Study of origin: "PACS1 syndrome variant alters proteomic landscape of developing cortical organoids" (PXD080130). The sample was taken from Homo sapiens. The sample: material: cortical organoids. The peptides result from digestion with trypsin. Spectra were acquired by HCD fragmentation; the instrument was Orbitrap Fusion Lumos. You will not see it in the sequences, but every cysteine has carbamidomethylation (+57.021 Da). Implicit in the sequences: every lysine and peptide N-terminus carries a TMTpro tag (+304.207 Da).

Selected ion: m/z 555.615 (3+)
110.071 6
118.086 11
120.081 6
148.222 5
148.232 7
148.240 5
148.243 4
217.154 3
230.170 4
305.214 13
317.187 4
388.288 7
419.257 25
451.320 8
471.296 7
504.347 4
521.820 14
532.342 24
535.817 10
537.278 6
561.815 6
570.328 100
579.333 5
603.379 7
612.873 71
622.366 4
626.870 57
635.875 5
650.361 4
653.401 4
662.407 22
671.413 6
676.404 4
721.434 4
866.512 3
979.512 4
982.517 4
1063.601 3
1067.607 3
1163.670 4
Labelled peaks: y1 118.086, y2 217.154, b1 419.257, b2 532.342, b3 603.379, b6-H3PO4^2+ 471.296, b7-H3PO4^2+ 535.817, a2 504.347, whole tag 305.214
Interpretation: NLALS(ph)RES(ph)LVV 99%
Theoretical neutral mass: 1663.8272 Da
Explained intensity: 21%
Protein's organism: Homo sapiens
Precursor neutral mass: 1663.823 Da